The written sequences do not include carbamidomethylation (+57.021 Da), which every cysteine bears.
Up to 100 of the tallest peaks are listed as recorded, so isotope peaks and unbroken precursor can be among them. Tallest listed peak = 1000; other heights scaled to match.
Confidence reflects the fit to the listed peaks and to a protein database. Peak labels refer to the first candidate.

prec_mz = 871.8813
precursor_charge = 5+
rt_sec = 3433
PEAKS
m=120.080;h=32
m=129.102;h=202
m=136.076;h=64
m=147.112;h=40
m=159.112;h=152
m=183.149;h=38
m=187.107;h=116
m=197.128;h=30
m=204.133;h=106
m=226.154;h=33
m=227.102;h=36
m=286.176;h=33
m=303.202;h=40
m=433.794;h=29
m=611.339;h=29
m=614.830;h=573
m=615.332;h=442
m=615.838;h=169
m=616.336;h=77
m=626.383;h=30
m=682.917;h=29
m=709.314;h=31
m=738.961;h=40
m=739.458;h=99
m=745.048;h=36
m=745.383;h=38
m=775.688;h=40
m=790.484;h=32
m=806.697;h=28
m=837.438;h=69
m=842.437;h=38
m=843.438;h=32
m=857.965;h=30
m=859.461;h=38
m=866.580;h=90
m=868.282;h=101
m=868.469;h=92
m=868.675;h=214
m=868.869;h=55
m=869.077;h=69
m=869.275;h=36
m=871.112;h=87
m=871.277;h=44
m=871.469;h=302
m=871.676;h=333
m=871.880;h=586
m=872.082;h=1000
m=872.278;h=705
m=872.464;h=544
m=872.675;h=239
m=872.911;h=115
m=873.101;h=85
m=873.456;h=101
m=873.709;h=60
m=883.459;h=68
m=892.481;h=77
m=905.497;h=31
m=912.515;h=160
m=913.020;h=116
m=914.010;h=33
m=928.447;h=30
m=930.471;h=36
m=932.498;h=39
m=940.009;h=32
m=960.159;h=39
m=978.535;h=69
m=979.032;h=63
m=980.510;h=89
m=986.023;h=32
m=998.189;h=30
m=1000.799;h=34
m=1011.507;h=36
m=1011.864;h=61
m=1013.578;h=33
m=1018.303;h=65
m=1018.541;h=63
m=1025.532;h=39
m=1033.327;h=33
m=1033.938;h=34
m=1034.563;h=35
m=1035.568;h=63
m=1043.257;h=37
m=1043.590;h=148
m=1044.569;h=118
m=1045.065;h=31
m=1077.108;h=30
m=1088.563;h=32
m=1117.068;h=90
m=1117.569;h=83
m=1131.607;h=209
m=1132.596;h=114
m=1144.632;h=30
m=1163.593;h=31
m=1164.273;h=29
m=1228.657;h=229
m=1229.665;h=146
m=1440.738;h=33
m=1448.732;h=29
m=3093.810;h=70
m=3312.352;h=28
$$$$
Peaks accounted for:
- y1 +K, 147.112
- y2 +G, 204.133
- y3 +V, 303.202
- y7, 790.484
- y8 +D, 905.497
- y9 +E, 1034.563
- y10 +P, 1131.607
- y11 +P, 1228.657
- y11++, 614.830
- y13 +GY, 1448.732
- y15++ +PK, 837.438
- y17++ +GE, 930.471
- y26+++, 960.159
- y28+++ +IL, 1035.568
- y32+++, 1163.593
- b6, 626.383
- b13++, 682.917
- b14++ +L, 739.458
- b18++, 978.535
- b29+++, 1043.257
- y1-H2O, 129.102
- y2-NH3, 187.107
- y3-NH3, 286.176
- precursor-H2O^5, 868.282
- precursor-NH3^5, 868.469
- precursor^5, 871.880
- internal PEGTIL, 611.339
- immonium F, 120.080
- immonium Y, 136.076
- y11++ isotope, 615.332
- y11++ 2nd isotope, 615.838
- y11++ 3rd isotope, 616.336
- precursor-NH3^5 isotope, 868.675
- precursor-NH3^5 2nd isotope, 868.869
- precursor-NH3^5 3rd isotope, 869.077
- precursor^5 isotope, 872.082
- precursor^5 2nd isotope, 872.278
- b18++ isotope, 979.032
- y11 isotope, 1229.665
Best candidate: [+42.0106]-SVVAKVKIPEGTILTMDMLTVKVGEPKGYPPEDIFNLVGK (fairly high, 90%)
PTMs: acetylation on the N-terminus
Chemical formula: C199H328N46O58S2
Theoretical neutral mass: 4354.3572 Da
Precursor error: +3.0 ppm
From protein: N-acetylneuraminate-9-phosphate synthase (NANS, Q9NR45)
Location: 294-333
Species: Homo sapiens
Residues the ladder does not order: S1-V6, K7-I8, P9-T12, T15-M18, L19-V23, G24-E25, P26-K27, G28-Y29, I34-L37

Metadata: This one is from Homo sapiens. The peptides result from digestion with trypsin. Fragmented by HCD.